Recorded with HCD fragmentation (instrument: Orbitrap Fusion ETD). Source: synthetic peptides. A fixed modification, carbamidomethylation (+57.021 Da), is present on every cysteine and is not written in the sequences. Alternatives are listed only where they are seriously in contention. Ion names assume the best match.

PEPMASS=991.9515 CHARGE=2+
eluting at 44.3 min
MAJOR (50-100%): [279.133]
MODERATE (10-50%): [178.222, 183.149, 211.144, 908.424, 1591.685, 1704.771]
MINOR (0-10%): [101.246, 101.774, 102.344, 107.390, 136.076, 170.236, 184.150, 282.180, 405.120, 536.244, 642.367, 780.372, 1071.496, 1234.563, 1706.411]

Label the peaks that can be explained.
ion	m/z
imm(Y)	136.08
IP-CO internal	183.15
IP internal	211.14
y2	279.13
b4	536.24
b6	780.37
b7	908.42
b8	1071.50
b9	1234.56
b12	1591.69
b13	1704.77

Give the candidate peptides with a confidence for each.
  RTYDMIQYYQNDIPY (prob. 99%)

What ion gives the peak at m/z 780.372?
The m/z 780.372 peak is b6, meaning the first 6 residues (RTYDMI), charge 1+.